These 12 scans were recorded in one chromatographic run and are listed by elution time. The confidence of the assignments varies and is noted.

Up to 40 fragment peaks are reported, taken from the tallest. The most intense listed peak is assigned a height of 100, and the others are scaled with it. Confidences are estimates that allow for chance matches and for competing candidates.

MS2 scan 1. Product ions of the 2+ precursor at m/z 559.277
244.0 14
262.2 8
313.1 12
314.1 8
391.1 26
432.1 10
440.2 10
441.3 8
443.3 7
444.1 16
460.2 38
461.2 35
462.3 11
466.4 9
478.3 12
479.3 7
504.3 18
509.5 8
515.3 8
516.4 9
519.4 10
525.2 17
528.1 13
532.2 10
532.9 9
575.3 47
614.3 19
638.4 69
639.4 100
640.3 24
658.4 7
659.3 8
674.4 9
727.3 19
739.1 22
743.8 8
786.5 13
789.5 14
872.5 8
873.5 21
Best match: [Formyl]-TAENVAIESR
Confidence in the match: moderate
Alternative assignments: T[Formyl]AENVAIESR - very weak
The peaks do not settle the modification site.
Fragment annotation under the best match: 262.2 [y2], 391.1 [y3], 444.1 [b4], 504.3 [y4], 525.2 [b5-H2O], 575.3 [y5], 614.3 [b6], 674.4 [y6], 727.3 [b7]

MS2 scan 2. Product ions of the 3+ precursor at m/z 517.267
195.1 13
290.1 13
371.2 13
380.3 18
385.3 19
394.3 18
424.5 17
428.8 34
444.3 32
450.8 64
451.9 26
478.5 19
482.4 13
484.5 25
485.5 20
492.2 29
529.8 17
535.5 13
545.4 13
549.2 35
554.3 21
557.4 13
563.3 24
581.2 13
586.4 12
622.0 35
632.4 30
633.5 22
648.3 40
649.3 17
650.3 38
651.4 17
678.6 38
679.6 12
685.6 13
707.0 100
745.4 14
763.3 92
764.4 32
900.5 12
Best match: HGLAIASHS[Formyl]VC[Carbamidomethyl]LTR
Confidence in the match: strong
Calculated monoisotopic mass: 1548.7831 Da
Backbone bonds with an ion: 11 of 13
Fragment annotation: 195.1 [b2], 290.1 [b3-H2O], 371.2 [y3-H2O], 385.3 [b8-H2O++ or y10-H2O+++], 394.3 [b8++], 450.8 [y7++], 492.2 [b5], 529.8 [y9++], 545.4 [b6-H2O], 549.2 [y4], 563.3 [b6], 581.2 [b11++], 586.4 [y10++], 622.0 [y11++], 648.3 [y5], 649.3 [y5 M+1], 650.3 [b7], 651.4 [b7 M+1], 678.6 [y12++], 707.0 [y13++], 745.4 [y6-H2O], 763.3 [y6], 764.4 [y6 M+1], 900.5 [y7]

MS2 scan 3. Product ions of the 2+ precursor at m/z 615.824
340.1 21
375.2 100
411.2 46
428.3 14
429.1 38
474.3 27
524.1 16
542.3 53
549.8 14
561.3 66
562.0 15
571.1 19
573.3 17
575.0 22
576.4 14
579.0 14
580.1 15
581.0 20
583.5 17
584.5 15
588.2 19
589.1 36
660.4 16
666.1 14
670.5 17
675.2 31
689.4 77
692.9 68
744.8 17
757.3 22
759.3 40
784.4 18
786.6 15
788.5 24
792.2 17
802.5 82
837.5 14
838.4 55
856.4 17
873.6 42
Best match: [Formyl]-NNTALQSVSLR
Confidence in the match: strong
Calculated monoisotopic mass: 1229.6364 Da
Backbone bonds with an ion: 6 of 10
Fragment annotation: 340.1 [b3-H2O], 375.2 [y3], 411.2 [b4-H2O], 429.1 [b4], 474.3 [y4], 542.3 [b5], 561.3 [y5], 670.5 [b6], 689.4 [y6], 757.3 [b7], 802.5 [y7], 838.4 [b8-H2O], 856.4 [b8], 873.6 [y8]

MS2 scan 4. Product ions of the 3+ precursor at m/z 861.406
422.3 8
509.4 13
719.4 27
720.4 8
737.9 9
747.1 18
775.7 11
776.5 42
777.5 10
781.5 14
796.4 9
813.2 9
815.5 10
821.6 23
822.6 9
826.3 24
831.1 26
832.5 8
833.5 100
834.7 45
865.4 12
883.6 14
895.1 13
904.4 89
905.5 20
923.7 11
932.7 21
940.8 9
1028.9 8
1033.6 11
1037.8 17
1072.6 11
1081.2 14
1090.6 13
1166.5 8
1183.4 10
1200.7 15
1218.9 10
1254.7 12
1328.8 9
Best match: no reliable match

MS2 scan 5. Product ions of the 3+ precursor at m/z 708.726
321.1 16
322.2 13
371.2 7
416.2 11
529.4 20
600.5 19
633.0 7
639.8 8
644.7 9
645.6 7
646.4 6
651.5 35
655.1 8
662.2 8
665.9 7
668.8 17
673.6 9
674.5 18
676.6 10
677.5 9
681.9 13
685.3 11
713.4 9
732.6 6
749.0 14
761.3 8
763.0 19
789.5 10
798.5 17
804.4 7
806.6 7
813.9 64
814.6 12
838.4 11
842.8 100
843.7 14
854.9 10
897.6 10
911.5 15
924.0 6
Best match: AAVASVT[Formyl]PEKQATELALLQR
Confidence in the match: very weak
Alternative assignments: AAVASVTPEK[Formyl]QATELALLQR - very weak; AAVASVTPEKQAT[Formyl]ELALLQR - very weak; [Formyl]-AAVASVTPEKQATELALLQR - very weak
The peaks do not settle the modification site.
Fragment annotation under the best match: 416.2 [y3], 529.4 [y4], 600.5 [y5], 633.0 [b13-H2O++], 685.3 [y19+++], 713.4 [y6], 749.0 [y13++], 763.0 [b15++], 789.5 [b16-H2O++], 798.5 [b16++], 804.4 [y14-H2O++], 813.9 [y14++], 842.8 [y7], 843.7 [y7 M+1], 854.9 [b17++], 911.5 [b18++]

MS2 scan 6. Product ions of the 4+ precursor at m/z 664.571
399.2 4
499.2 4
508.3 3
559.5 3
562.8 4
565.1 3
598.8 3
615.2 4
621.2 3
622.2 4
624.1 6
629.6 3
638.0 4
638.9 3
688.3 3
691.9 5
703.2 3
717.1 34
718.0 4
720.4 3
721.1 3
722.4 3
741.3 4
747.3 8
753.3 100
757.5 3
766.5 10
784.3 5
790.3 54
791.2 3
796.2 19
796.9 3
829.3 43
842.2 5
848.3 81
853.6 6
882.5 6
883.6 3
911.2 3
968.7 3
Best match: LGVEPSHDDC[Propionamide]VSVQHVC[Carbamidomethyl]TIVSFR
Confidence in the match: strong
Calculated monoisotopic mass: 2654.2581 Da
Backbone bonds with an ion: 11 of 22
Protein's organism: Mus musculus
Fragment annotation: 399.2 [b4], 508.3 [y4], 717.1 [y12++], 720.4 [b7], 722.4 [y6], 747.3 [y19-H2O+++], 753.3 [y19+++], 766.5 [y13++], 796.2 [y20+++], 829.3 [y21+++], 848.3 [y22+++], 853.6 [y14++], 882.5 [y7], 883.6 [y7 M+1], 968.7 [y16++]

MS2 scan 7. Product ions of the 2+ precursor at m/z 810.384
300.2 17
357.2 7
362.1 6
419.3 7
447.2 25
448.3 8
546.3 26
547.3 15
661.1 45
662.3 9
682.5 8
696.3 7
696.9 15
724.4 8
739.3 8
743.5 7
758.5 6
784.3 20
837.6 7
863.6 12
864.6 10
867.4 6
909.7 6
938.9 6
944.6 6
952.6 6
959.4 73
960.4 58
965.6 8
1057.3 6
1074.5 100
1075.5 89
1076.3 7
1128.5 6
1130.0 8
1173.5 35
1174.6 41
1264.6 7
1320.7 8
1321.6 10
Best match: none found

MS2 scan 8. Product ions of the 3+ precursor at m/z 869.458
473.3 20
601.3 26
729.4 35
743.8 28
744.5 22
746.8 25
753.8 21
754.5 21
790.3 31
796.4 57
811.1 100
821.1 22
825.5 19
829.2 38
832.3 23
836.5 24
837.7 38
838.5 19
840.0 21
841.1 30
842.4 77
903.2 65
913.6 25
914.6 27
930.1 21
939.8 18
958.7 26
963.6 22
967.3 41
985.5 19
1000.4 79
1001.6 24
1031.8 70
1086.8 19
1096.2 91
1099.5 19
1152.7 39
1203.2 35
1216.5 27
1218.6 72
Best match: VTTLEEQLAGAHQQVSALQQGAGIR with an M+1 precursor
Confidence in the match: strong
Calculated monoisotopic mass: 2604.3620 Da
Backbone bonds with an ion: 17 of 24
Fragment annotation: 473.3 [y5], 601.3 [y6], 729.4 [y7], 746.8 [y14++], 753.8 [b14++], 811.1 [y16++], 825.5 [y8-NH3], 842.4 [y8], 903.2 [y18++], 913.6 [y9], 914.6 [b8], 930.1 [b18-H2O++], 967.3 [y19++], 985.5 [b9], 1000.4 [y10], 1001.6 [y10 M+1], 1031.8 [y20++], 1096.2 [y21++], 1099.5 [y11], 1152.7 [y22++], 1203.2 [y23++], 1216.5 [b24++]

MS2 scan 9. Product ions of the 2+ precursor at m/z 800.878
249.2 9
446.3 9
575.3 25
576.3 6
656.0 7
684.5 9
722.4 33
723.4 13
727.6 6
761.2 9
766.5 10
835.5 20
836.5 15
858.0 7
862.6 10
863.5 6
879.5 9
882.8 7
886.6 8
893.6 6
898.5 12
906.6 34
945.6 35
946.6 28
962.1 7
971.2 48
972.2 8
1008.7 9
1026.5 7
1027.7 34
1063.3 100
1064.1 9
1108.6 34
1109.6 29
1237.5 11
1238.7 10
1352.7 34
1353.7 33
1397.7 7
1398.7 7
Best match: FTDE[Dehydrated]YQLFEELGK
Confidence in the match: very weak
Alternative assignments: FTD[Dehydrated]EYQLFEELGK - very weak
The peaks do not settle the modification site.
Fragment annotation under the best match: 249.2 [b2], 446.3 [y4], 575.3 [y5], 576.3 [y5 M+1], 722.4 [y6], 723.4 [y6 M+1], 727.6 [y12++], 766.5 [b6], 835.5 [y7], 879.5 [b7], 1026.5 [b8], 1237.5 [y10], 1238.7 [y10 M+1], 1352.7 [y11], 1353.7 [y11 M+1], 1397.7 [b11], 1398.7 [b11 M+1]

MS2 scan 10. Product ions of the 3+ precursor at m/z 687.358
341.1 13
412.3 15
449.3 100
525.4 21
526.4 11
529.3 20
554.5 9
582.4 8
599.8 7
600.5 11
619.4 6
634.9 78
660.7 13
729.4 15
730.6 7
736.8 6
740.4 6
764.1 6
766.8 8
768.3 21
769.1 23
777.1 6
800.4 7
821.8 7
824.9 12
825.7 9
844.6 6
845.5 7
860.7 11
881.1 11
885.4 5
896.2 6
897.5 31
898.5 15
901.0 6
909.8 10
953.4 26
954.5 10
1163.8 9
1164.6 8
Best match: [Formyl]-QLAALGQNEPLPAEAPWAR
Confidence in the match: strong
Calculated monoisotopic mass: 2059.0487 Da
Backbone bonds with an ion: 11 of 18
Fragment annotation: 341.1 [b3], 412.3 [b4], 449.3 [y8++], 525.4 [b5], 529.3 [y4], 554.5 [y10++], 582.4 [b6 or b11++], 600.5 [y5], 729.4 [y6], 740.4 [y13++], 766.8 [b15++], 768.3 [y14++], 800.4 [y7], 824.9 [y15++], 860.7 [y16++], 896.2 [y17++], 897.5 [y8], 898.5 [y8 M+1], 953.4 [b9], 954.5 [b9 M+1], 1163.8 [b11], 1164.6 [b11 M+1]

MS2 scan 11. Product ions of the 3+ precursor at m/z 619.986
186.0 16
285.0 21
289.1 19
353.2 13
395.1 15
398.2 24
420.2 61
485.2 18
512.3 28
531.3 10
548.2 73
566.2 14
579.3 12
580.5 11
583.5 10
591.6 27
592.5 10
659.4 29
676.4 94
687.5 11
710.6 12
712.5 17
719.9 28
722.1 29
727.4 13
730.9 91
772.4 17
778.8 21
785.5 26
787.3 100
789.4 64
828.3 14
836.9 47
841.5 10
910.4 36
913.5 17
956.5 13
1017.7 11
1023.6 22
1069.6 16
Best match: ANVISELNS[Formyl]ILQQMNR
Confidence in the match: strong
Calculated monoisotopic mass: 1856.9414 Da
Backbone bonds with an ion: 12 of 15
Fragment annotation: 186.0 [b2], 285.0 [b3], 289.1 [y2], 398.2 [b4], 420.2 [y3], 485.2 [b5], 531.3 [y4-NH3], 548.2 [y4], 566.2 [y9++], 676.4 [y5], 687.5 [y11++], 719.9 [b13++], 727.4 [b7], 730.9 [y12++], 772.4 [y6-NH3], 785.5 [b14++], 787.3 [y13++], 789.4 [y6], 836.9 [y14++], 841.5 [b8], 956.5 [b9], 1069.6 [b10]

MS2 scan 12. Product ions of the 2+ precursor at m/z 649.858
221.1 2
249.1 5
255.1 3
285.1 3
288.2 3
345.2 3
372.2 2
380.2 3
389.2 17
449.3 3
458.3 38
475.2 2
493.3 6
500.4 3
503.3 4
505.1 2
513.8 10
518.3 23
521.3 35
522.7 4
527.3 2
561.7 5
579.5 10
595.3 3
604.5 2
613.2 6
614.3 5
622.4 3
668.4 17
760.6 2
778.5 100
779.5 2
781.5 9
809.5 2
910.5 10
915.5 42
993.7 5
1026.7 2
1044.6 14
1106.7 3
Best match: [Formyl]-ILEHFLETIR
Confidence in the match: strong
Calculated monoisotopic mass: 1297.7030 Da
Backbone bonds with an ion: 8 of 9
Fragment annotation: 255.1 [b2], 288.2 [y2], 372.2 [y3-NH3], 389.2 [y3], 449.3 [y7-H2O++], 458.3 [y7++], 493.3 [a4], 500.4 [y4-H2O], 503.3 [b4-H2O], 513.8 [y8-H2O++], 518.3 [y4], 521.3 [b4], 579.5 [y9++], 668.4 [b5], 760.6 [y6-H2O], 778.5 [y6], 779.5 [y6 M+1], 781.5 [b6], 910.5 [b7], 915.5 [y7], 993.7 [b8-H2O], 1026.7 [y8-H2O], 1044.6 [y8], 1106.7 [b9-H2O]

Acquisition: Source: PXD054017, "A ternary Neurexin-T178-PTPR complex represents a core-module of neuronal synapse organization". Species in the dataset: Mus musculus and Rattus norvegicus. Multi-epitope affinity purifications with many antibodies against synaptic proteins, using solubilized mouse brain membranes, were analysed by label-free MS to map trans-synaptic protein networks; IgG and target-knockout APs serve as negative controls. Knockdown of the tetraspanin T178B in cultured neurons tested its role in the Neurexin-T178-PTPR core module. Experimental condition: material: brain membrane fraction; genotype: NRX3 knockout; treatment: affinity purification with anti-NRX3; method: Orbitrap Elite, CID top10. Digestion protease: trypsin. Frag. method: CID. Low-resolution MS/MS; allow 0.5 m/z on fragment masses.